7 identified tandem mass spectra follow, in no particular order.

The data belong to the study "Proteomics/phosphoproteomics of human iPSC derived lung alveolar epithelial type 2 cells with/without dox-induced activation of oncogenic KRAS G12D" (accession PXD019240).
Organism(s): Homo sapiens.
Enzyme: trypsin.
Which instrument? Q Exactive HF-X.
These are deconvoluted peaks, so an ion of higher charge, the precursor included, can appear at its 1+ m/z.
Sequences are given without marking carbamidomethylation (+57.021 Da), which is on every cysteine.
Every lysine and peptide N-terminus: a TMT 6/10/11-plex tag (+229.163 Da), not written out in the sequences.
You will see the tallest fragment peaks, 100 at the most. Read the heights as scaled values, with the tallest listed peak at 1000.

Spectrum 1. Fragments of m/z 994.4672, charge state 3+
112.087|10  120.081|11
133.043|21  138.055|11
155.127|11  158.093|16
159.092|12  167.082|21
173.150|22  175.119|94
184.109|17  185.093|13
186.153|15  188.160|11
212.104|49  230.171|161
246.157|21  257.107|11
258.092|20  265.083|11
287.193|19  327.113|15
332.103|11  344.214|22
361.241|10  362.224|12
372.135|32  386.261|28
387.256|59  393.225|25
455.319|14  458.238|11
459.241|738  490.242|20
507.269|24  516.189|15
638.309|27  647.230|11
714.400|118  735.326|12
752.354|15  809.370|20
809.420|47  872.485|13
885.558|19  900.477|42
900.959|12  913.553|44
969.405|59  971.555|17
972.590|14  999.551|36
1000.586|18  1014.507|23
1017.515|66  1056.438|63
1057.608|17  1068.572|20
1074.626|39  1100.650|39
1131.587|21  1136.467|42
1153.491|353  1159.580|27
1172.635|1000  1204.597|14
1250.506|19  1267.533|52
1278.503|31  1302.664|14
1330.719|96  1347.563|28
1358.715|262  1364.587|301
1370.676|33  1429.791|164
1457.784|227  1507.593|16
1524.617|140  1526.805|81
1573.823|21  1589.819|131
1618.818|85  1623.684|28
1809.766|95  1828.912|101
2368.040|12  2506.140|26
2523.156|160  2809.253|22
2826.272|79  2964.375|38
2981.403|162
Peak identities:
175.119 y1
246.157 y2
393.225 y3
507.269 y4
638.309 y5
752.354 y6
809.370 y7
969.405 y8
1056.438 y9
1153.491 y10
1267.533 y11
1364.587 y12
1524.617 y13
1623.684 y14
1809.766 y15
2523.156 y20
287.193 b1
344.214 b2
459.241 b3
913.553 b5
1000.586 b6
1057.608 b7
1172.635 b8
1358.715 b9
1457.784 b10
1828.912 b13
158.093 y1-NH3
490.242 y4-NH3
735.326 y6-NH3
1136.467 y10-NH3
1250.506 y11-NH3
1347.563 y12-NH3
1507.593 y13-NH3
2506.140 y20-NH3
885.558 a5
972.590 a6
1330.719 a9
1429.791 a10
2981.403 precursor
167.082 int PS-H2O
184.109 int PN-CO
185.093 int PS
212.104 int PN
258.092 int CP
332.103 int CGN
372.135 int CPN
455.319 int PK
516.189 int PSCGN
647.230 int PSCGNM
714.400 int PKSGD
900.477 int PKSGDW
112.087 Imm-R-NH3
120.081 Imm-F
133.043 Imm-C(cam)
159.092 Imm-W
230.171 cleaved tag
Interpretation: GGDPKSGDWVCPNPSCGNMNFAR
Confidence: 0.99
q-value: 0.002 | Order not fixed by the main ion series: P4-K5

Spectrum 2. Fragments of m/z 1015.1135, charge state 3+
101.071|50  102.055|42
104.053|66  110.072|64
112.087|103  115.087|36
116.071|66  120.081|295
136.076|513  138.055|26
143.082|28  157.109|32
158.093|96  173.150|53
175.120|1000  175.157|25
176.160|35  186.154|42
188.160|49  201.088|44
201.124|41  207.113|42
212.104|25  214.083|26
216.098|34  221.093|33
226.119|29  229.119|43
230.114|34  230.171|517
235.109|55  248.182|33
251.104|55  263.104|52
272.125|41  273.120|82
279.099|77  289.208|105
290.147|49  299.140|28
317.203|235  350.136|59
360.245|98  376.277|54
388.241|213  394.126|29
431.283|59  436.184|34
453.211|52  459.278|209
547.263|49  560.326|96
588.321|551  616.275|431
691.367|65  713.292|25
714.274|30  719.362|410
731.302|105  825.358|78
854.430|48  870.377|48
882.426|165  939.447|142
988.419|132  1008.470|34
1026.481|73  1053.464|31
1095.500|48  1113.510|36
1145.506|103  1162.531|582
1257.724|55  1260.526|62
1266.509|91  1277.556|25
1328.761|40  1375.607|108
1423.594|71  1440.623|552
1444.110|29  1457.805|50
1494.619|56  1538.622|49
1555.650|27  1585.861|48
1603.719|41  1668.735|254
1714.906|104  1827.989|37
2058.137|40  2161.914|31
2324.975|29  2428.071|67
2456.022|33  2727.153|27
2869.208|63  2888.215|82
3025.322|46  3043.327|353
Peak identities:
175.120 y1
290.147 y2
453.211 y3
616.275 y4
731.302 y5
1162.531 y8
1277.556 y9
1440.623 y10
1555.650 y11
1668.735 y12
2161.914 y17
2324.975 y18
2456.022 y19
2727.153 y22
317.203 b1
388.241 b2
459.278 b3
588.321 b4
719.362 b5
882.426 b6
939.447 b7
1026.481 b8
1113.510 b9
1375.607 b11
1603.719 b13
2428.071 b19
2869.208 b22
157.109 y1-H2O
158.093 y1-NH3
273.120 y2-NH3
436.184 y3-NH3
713.292 y5-H2O
714.274 y5-NH3
870.377 y6-NH3
1145.506 y8-NH3
1260.526 y9-NH3
1423.594 y10-NH3
1538.622 y11-NH3
1008.470 b8-H2O
1095.500 b9-H2O
289.208 a1
360.245 a2
431.283 a3
560.326 a4
691.367 a5
854.430 a6
3043.327 precursor
115.087 int AA-CO
143.082 int AA
201.088 int AE
201.124 int DL-CO
207.113 int SF-CO
221.093 int YG
229.119 int DL
235.109 int SF
251.104 int DY-CO
263.104 int FD
272.125 int AAE
279.099 int DY
350.136 int SFD
394.126 int DYD
547.263 int DFQR
101.071 Imm-Q
102.055 Imm-E
104.053 Imm-M
112.087 Imm-R-NH3
120.081 Imm-F
136.076 Imm-Y
230.171 cleaved tag
Interpretation: SAAEMYGSSFDLDYDFQRDYYDR
Confidence: 0.99
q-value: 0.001 | Order not fixed by the main ion series: F10-D11, F16-R18

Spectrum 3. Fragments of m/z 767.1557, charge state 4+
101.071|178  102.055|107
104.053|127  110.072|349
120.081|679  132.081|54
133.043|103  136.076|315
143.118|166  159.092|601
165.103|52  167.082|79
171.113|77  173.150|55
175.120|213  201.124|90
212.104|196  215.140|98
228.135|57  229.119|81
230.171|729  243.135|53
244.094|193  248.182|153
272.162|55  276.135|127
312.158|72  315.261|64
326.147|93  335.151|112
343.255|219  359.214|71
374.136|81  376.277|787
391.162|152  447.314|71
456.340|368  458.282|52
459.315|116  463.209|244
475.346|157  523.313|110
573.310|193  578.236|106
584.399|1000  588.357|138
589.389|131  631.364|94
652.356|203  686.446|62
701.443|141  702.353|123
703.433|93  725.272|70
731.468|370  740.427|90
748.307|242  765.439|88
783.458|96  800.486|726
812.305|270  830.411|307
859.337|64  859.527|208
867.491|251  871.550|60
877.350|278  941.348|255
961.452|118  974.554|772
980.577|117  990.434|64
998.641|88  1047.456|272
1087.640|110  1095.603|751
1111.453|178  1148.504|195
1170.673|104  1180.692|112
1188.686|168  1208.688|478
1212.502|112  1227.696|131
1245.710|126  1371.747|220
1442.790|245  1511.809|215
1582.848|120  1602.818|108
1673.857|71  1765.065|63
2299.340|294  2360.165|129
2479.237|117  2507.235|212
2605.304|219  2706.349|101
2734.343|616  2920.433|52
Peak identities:
376.277 y1
523.313 y2
652.356 y3
765.439 y4
631.364 b5
867.491 b7
980.577 b8
1095.603 b9
1208.688 b10
1371.747 b11
1442.790 b12
1602.818 b13
1673.857 b14
459.315 y2-CH4SO
588.357 y3-CH4SO
701.443 y4-CH4SO
871.550 y6-CH4SO
1180.692 a10
272.162 int TGL
101.071 Imm-Q
102.055 Imm-E
104.053 Imm-M
110.072 Imm-H
133.043 Imm-C(cam)
136.076 Imm-Y
230.171 cleaved tag
Interpretation: AATTGHVIDIYACALDQTGLLEM(ox)K
Confidence: 0.99
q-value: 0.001 | Order not fixed by the main ion series: A1-G5, H6-V7, L15-L20

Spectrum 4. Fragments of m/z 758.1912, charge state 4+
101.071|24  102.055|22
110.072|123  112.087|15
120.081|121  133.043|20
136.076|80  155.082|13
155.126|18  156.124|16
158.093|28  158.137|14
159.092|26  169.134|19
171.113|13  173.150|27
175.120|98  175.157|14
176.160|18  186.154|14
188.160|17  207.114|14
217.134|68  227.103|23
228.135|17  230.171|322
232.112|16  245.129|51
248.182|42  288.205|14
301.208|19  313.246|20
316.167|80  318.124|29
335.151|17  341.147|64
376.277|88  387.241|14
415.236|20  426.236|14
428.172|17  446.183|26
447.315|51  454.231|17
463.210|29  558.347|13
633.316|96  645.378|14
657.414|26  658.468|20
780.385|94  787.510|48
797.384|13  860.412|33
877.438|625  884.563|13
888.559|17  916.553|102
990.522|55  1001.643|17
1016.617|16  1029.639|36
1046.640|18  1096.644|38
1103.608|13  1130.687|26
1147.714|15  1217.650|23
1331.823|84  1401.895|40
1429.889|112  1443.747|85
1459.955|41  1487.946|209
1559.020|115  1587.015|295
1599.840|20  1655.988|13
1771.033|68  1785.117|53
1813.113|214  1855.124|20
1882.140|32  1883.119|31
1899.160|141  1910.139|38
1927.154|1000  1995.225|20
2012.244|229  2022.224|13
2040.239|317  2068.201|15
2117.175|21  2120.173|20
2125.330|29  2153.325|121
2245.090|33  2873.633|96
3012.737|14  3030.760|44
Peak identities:
175.120 y1
335.151 y2
463.210 y3
633.316 y5
780.385 y6
877.438 y7
990.522 y8
1103.608 y9
1217.650 y10
1443.747 y12
301.208 b1
658.468 b2
787.510 b3
916.553 b4
1029.639 b5
1130.687 b6
1487.946 b7
1587.015 b8
1813.113 b10
1927.154 b11
2040.239 b12
2153.325 b13
158.093 y1-NH3
318.124 y2-NH3
446.183 y3-NH3
860.412 y7-NH3
1910.139 b11-NH3
2022.224 b12-H2O
888.559 a4
1001.643 a5
1459.955 a7
1559.020 a8
1785.117 a10
1899.160 a11
2012.244 a12
2125.330 a13
171.113 int AV
217.134 int PF-CO
227.103 int PE
228.135 int NL
245.129 int PF
316.167 int PFA
341.147 int PEN
415.236 int PFAV
454.231 int PENL
101.071 Imm-Q
102.055 Imm-E
112.087 Imm-R-NH3
120.081 Imm-F
133.043 Imm-C(cam)
230.171 cleaved tag
Interpretation: AKEEITKVPENLLPFAVQCR
Confidence: 0.99
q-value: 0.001 | Order not fixed by the main ion series: P9-E10, A16-V17

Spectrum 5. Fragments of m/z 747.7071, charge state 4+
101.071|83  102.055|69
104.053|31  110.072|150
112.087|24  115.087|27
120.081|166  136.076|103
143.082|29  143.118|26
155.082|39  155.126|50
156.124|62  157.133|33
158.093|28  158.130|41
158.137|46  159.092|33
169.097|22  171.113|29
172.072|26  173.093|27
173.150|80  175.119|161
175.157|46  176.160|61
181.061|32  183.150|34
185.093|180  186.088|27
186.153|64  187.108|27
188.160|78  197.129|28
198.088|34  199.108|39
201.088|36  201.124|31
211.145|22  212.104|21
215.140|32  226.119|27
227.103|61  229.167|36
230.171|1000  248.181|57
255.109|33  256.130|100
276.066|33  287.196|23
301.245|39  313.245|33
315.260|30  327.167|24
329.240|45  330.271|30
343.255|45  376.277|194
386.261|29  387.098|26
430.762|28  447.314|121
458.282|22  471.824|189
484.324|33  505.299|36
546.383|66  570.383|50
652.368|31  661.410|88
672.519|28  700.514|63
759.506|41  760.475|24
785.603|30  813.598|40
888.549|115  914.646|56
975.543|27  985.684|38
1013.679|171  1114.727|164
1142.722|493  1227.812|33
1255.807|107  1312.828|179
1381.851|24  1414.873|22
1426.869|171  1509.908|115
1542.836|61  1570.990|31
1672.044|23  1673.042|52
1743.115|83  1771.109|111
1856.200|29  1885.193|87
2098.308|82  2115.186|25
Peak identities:
376.277 y1
447.314 y2
546.383 y3
661.410 y4
760.475 y5
329.240 b1
458.282 b2
1570.990 b9
1672.044 b10
1771.109 b11
301.245 a1
1743.115 a11
102.055 Imm-E
104.053 Imm-M
230.171 cleaved tag
Interpretation: VEGKGNGIKTVIVNMVDVAK
Confidence: 0.90
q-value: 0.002 | Order not fixed by the main ion series: G3-K9, I12-M15

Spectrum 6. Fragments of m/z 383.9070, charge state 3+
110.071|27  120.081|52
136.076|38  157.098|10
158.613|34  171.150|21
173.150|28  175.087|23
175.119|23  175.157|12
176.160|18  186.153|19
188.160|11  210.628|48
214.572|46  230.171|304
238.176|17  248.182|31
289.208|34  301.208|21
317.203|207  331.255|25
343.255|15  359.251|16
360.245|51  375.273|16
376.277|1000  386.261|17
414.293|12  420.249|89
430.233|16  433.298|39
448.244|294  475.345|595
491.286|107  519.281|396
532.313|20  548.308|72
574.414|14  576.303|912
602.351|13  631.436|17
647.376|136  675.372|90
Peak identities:
376.277 y1
475.345 y2
238.176 y2++
574.414 y3
631.436 y4
317.203 b1
448.244 b2
519.281 b3
576.303 b4
675.372 b5
359.251 y1-NH3
430.233 b2-H2O
289.208 a1
420.249 a2
491.286 a3
548.308 a4
647.376 a5
157.098 int GV
230.171 cleaved tag
Interpretation: SMAGVVK
Confidence: 0.99
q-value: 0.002 | Order not fixed by the main ion series: none

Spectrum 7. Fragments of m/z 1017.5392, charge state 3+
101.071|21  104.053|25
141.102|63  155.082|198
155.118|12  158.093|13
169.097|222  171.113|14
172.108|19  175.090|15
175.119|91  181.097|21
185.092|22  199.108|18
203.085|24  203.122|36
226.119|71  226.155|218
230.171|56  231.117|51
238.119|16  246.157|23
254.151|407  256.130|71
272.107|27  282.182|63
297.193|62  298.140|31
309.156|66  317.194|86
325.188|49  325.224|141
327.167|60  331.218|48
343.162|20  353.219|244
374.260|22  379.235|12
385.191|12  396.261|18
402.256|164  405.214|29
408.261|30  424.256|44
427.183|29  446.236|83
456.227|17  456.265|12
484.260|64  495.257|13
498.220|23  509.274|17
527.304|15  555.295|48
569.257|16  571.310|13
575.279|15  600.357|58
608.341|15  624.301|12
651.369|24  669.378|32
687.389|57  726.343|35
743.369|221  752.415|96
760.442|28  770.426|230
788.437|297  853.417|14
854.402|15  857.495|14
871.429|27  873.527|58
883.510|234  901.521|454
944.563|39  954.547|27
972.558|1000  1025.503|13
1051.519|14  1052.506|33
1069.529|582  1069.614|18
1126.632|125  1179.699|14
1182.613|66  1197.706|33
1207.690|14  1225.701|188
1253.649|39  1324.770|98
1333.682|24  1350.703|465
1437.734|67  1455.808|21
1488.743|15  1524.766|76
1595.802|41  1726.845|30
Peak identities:
175.119 y1
246.157 y2
317.194 y3
446.236 y4
575.279 y5
743.369 y7
871.429 y8
1069.529 y10
1182.613 y11
1253.649 y12
1350.703 y13
1437.734 y14
1524.766 y15
1595.802 y16
1726.845 y17
331.218 b1
402.256 b2
600.357 b4
687.389 b5
788.437 b6
901.521 b7
972.558 b8
1069.614 b9
1126.632 b10
1225.701 b11
1324.770 b12
1455.808 b13
158.093 y1-NH3
726.343 y7-NH3
853.417 y8-H2O
854.402 y8-NH3
1051.519 y10-H2O
1052.506 y10-NH3
1333.682 y13-NH3
669.378 b5-H2O
770.426 b6-H2O
883.510 b7-H2O
954.547 b8-H2O
1207.690 b11-H2O
374.260 a2
760.442 a6
873.527 a7
944.563 a8
1197.706 a11
141.102 int AP-CO
155.082 int PG
169.097 int AP
171.113 int PT-CO
175.090 int MA-CO
181.097 int PT-H2O
185.092 int SP
199.108 int PT
203.085 int MA
203.122 int VM-CO
226.119 int QP
231.117 int VM
238.119 int SPA-H2O
254.151 int PGV
256.130 int SPA
282.182 int IAP
298.140 int PAE
309.156 int PTQ-H2O
325.188 int APGV
327.167 int PTQ
343.162 int ASSP
353.219 int PGVV
379.235 int PALP
427.183 int PAEE
484.260 int PGVVM
495.257 int PTQPA
498.220 int PAEEA
555.295 int PGVVMA
569.257 int PAEEAA
571.310 int PTSTIA
608.341 int PALPTQ
624.301 int PTQPAE
101.071 Imm-Q
104.053 Imm-M
230.171 cleaved tag
Interpretation: TAPTSTIAPGVVMASSPALPTQPAEEAAR
Confidence: 0.99
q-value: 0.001 | Order not fixed by the main ion series: P3-T4, P20-T21, P23-A24